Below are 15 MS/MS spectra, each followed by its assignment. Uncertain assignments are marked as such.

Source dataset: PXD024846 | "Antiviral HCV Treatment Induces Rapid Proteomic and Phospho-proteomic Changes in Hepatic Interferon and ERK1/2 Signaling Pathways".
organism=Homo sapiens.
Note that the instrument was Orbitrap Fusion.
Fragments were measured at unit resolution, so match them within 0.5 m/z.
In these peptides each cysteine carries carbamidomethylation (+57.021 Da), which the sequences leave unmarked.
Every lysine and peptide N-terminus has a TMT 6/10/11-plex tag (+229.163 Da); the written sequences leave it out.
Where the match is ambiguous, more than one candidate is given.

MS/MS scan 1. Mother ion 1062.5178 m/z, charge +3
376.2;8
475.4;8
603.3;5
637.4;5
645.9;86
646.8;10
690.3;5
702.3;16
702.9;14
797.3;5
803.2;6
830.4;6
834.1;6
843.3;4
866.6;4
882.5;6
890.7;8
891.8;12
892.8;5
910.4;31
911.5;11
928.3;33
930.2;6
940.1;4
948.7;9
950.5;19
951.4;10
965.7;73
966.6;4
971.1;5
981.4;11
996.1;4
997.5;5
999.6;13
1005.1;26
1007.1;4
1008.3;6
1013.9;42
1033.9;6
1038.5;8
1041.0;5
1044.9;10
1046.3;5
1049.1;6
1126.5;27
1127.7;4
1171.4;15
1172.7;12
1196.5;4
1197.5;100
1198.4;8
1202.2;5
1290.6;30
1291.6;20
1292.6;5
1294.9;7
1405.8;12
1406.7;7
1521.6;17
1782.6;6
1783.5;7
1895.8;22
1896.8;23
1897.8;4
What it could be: no confident match

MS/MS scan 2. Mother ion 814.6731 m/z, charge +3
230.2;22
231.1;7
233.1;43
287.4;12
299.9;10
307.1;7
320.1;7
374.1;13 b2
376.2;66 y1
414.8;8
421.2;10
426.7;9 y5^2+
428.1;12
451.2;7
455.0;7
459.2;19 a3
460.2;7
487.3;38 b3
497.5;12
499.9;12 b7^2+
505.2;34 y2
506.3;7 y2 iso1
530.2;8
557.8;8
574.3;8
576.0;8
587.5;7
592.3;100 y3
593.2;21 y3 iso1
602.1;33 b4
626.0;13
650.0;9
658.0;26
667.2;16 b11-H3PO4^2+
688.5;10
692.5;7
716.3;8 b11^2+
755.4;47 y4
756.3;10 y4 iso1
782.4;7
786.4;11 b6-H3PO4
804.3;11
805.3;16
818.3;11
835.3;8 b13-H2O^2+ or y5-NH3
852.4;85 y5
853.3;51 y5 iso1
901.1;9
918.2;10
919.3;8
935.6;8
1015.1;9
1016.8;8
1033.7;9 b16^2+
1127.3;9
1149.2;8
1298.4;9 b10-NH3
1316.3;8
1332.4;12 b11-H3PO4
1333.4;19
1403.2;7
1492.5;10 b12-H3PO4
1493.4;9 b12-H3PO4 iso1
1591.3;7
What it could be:
#1 GSLDS(+79.97)DNDDSDCPYSEK | medium
#2 GSLDSDNDDS(+79.97)DCPYSEK | very low

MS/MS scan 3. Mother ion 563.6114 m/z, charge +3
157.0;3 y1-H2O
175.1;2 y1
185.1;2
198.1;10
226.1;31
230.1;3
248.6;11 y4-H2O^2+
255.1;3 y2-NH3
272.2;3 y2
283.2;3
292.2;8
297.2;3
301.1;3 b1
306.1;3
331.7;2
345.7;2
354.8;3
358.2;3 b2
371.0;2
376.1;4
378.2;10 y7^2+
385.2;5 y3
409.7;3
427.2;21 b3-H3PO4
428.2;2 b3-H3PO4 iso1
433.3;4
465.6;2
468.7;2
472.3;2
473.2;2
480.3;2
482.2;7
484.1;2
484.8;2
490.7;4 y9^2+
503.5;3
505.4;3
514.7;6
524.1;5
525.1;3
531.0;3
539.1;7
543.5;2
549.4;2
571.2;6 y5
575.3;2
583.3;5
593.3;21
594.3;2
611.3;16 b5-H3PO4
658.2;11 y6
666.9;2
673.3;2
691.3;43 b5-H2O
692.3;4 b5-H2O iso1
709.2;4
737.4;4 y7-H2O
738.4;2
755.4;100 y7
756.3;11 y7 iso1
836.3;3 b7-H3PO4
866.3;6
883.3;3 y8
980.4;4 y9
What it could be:
#1 AGS(+79.97)PSPQPSGELPR | high

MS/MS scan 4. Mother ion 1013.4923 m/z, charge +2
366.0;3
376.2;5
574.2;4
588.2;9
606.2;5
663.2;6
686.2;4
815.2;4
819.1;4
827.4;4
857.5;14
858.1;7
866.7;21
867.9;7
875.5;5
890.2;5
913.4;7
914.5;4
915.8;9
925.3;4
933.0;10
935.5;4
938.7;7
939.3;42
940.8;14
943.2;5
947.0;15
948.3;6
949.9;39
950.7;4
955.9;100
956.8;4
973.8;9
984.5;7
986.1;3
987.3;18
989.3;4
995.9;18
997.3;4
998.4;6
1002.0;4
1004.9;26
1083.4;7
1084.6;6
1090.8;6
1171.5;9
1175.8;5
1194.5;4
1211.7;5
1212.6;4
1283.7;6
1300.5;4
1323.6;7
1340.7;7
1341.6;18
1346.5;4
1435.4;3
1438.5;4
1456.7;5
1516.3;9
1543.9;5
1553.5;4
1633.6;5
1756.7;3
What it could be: unassigned

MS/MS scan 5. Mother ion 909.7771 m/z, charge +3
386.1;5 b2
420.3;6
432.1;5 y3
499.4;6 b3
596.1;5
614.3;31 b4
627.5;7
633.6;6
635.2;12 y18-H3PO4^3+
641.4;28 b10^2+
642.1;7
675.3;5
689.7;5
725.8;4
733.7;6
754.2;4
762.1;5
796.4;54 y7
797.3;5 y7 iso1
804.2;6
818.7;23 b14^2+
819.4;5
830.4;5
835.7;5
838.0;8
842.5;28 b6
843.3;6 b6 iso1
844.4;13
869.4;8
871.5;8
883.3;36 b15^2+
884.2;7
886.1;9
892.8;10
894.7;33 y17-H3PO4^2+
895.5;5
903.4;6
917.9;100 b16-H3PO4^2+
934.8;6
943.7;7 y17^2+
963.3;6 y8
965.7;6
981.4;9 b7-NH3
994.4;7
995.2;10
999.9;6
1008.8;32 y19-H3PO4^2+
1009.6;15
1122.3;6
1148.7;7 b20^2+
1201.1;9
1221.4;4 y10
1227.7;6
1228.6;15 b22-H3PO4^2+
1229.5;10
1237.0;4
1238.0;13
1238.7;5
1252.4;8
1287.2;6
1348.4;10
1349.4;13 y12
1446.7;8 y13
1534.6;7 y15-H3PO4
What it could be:
#1 GVLDLDRPGEPAGEES(+79.97)PGPLQER | high

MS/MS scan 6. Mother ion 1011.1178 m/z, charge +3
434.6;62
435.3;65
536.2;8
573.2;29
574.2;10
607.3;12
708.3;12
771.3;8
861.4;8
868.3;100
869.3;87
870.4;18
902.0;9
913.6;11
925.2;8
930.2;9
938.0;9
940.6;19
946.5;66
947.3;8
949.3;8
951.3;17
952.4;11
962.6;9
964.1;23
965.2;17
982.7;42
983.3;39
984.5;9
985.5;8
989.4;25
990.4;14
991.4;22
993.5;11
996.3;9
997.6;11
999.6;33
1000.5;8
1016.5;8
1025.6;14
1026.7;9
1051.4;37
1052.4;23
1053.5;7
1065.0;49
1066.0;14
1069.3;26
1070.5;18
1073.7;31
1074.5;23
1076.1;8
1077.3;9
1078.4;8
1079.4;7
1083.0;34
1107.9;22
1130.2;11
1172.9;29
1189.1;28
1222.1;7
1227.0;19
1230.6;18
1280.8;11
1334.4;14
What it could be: not identified

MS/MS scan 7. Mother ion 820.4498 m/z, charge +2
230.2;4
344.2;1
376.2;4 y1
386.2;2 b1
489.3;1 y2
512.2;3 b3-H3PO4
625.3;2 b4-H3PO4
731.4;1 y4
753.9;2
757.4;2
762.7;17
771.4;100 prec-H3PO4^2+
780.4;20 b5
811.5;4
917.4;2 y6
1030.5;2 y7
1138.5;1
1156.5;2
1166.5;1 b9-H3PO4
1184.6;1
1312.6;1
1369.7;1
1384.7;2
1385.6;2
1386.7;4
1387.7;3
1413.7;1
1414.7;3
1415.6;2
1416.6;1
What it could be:
#1 RGS(+79.97)IGENQIK | high

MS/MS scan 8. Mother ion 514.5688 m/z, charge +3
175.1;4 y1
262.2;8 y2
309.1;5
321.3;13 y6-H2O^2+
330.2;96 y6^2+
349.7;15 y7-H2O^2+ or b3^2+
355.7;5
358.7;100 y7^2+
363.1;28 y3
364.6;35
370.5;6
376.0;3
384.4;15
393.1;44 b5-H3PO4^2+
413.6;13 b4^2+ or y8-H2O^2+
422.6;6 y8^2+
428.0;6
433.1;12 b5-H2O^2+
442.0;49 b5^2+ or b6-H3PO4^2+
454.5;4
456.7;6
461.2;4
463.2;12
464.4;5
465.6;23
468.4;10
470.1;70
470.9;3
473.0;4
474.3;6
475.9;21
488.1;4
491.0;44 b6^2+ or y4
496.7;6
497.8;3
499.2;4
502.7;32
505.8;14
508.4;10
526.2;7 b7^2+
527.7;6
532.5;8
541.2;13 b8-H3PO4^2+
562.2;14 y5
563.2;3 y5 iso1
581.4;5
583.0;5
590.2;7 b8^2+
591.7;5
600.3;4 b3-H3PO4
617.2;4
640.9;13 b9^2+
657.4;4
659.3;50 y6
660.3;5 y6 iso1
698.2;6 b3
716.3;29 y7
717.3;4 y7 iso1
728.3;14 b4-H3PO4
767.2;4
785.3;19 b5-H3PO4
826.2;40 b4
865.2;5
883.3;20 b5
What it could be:
#1 WS(+79.97)DQGPAQTSR | high

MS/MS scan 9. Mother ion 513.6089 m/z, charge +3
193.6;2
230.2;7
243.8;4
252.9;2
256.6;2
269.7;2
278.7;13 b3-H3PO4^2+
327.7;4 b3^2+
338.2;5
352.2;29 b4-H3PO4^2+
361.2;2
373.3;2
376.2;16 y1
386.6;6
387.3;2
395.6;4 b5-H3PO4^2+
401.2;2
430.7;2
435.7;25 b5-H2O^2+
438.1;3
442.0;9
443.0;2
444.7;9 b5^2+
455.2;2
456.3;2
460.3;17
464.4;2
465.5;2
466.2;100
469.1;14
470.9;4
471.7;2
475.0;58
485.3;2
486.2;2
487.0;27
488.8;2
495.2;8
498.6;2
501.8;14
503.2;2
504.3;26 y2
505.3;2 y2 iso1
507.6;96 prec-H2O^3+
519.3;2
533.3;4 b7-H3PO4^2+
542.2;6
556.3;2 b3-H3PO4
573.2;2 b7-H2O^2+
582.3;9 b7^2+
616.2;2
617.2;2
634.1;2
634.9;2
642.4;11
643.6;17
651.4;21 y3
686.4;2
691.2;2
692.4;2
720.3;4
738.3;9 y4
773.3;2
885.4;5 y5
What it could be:
#1 RTS(+79.97)FSFQK | fairly high
#2 RT(+79.97)SFSFQK | very low

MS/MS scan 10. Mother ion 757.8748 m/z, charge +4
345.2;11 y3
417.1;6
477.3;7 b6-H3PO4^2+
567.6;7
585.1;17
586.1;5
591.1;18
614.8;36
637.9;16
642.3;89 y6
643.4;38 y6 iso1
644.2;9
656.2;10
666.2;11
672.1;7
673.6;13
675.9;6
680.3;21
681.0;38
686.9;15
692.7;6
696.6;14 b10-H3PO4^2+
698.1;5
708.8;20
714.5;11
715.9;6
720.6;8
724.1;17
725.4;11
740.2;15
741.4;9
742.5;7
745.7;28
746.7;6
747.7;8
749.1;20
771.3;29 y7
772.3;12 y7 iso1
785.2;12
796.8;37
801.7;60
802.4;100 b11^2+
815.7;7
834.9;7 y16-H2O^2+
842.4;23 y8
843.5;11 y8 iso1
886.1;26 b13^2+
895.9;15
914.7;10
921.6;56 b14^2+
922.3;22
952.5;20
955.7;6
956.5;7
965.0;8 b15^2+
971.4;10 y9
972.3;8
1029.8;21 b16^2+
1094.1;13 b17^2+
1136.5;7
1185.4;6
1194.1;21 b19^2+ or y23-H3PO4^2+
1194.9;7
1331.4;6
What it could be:
#1 WQRPSS(+79.97)PPPFLPAASEEAEPAEGLR | fairly high
#2 WQRPS(+79.97)SPPPFLPAASEEAEPAEGLR | very low

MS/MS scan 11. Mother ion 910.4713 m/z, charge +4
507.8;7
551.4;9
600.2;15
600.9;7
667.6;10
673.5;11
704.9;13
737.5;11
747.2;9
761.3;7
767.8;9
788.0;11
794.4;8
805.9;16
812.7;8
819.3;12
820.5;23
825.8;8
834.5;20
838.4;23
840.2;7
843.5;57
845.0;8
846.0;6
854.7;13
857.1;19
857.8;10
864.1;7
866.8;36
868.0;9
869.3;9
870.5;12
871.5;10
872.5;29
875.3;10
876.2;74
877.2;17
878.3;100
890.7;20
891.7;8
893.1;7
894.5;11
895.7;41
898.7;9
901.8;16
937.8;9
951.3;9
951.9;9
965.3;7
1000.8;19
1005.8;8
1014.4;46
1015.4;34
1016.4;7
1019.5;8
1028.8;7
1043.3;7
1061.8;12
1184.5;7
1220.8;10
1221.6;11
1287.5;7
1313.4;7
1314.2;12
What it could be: not identified

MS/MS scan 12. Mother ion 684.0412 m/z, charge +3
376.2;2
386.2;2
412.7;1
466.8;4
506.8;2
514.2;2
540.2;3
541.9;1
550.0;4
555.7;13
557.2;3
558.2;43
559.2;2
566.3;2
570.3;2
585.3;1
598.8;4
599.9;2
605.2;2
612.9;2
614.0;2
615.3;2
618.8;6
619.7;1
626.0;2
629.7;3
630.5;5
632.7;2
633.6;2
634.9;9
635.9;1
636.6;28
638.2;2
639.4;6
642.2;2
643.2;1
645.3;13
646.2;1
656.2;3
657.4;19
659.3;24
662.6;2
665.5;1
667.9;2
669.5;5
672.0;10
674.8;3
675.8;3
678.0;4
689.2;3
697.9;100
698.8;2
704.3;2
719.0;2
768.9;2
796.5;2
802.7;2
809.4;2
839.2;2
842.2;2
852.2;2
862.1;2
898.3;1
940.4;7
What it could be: unidentified

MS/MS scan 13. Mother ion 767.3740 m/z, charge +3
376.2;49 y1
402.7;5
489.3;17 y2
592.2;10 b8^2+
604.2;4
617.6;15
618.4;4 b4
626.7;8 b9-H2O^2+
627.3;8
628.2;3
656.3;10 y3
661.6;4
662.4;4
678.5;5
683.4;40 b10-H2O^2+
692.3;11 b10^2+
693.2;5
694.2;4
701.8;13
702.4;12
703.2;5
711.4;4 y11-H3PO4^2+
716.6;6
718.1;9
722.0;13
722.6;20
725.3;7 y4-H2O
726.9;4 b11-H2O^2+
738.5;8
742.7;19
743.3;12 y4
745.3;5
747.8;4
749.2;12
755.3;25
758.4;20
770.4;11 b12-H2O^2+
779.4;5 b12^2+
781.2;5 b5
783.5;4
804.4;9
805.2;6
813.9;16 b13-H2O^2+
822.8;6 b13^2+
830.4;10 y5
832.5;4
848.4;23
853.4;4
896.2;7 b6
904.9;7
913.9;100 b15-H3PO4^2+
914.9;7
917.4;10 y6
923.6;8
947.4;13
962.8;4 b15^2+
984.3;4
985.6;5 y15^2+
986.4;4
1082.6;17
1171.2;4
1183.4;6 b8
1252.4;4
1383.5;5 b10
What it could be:
#1 TESAYDWTSLSSSS(+79.97)IK | medium
#2 TESAYDWTSLSSS(+79.97)SIK | very low

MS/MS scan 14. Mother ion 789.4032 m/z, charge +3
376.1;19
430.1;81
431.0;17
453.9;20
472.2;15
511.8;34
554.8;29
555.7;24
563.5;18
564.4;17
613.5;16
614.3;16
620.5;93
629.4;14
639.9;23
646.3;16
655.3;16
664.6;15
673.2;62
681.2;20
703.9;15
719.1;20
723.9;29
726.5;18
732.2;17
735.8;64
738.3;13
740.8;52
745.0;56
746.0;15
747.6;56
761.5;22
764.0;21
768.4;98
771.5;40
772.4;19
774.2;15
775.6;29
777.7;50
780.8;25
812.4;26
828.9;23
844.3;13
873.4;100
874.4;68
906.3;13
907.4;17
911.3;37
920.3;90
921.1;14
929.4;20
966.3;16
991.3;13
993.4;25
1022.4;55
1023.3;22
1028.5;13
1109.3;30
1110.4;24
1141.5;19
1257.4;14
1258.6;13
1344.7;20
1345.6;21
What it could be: none found

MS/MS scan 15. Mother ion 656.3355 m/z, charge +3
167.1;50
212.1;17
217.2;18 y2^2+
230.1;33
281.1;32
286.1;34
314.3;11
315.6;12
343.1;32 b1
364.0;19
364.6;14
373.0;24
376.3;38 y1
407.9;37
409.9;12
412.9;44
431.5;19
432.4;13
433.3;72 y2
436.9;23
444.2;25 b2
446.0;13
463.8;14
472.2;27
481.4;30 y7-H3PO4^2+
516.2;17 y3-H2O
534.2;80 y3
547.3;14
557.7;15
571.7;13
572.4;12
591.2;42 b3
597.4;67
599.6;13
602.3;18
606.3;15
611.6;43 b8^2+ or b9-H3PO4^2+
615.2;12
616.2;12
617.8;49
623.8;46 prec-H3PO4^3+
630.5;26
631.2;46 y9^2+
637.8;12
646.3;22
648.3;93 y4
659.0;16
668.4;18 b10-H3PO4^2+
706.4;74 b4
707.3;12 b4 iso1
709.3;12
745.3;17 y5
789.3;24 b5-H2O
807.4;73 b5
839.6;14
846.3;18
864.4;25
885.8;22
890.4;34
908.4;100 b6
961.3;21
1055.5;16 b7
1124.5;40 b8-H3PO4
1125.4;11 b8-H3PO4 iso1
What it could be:
#1 LTFDTTFS(+79.97)PNTGK | high